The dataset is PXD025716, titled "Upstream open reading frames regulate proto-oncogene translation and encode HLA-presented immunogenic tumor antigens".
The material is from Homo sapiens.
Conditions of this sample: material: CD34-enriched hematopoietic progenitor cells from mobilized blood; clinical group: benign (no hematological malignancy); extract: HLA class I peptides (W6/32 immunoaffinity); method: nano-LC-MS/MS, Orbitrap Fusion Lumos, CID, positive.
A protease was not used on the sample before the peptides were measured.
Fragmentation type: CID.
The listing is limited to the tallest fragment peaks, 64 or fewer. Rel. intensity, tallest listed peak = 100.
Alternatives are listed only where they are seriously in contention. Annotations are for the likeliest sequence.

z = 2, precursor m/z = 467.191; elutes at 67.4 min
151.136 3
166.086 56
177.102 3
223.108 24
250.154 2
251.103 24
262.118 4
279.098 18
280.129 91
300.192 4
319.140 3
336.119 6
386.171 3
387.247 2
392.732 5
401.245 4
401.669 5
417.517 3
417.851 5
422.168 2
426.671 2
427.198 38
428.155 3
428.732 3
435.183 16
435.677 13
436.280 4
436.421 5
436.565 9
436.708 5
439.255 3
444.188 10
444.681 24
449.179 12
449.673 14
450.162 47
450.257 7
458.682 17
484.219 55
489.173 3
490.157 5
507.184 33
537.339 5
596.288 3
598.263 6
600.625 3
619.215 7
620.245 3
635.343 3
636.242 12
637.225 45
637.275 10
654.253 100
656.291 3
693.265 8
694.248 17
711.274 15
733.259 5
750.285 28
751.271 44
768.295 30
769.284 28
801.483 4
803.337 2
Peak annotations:
m/z 166.09: y1
m/z 223.11: y2
m/z 251.10: a2
m/z 262.12: y3-H2O
m/z 279.10: b2
m/z 280.13: y3
m/z 319.14: internal NGF
m/z 336.12: b3
m/z 422.17: a4
m/z 427.20: y4
m/z 450.16: b4
m/z 458.68: precursor-NH3 2+
m/z 484.22: y5
m/z 489.17: b5-H2O
m/z 490.16: b5-NH3
m/z 507.18: b5
m/z 598.26: y6
m/z 636.24: b6-H2O
m/z 637.23: b6-NH3
m/z 654.25: b6
m/z 693.27: b7-H2O
m/z 694.25: b7-NH3
m/z 711.27: b7
m/z 750.29: b8-H2O
m/z 751.27: b8-NH3
m/z 768.30: b8
Suggested sequence: DYGNGFGGF
Assignment confidence: 99%
Other candidates: n/a
Molecular formula: C43H52N10O14
Cleavages seen: 7 of 8
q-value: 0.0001
Protein match: Heterogeneous nuclear ribonucleoprotein A0 (HNRNPA0, Q13151)
Location: 247-255
Protein's organism: Homo sapiens
Measured neutral mass: 932.367 Da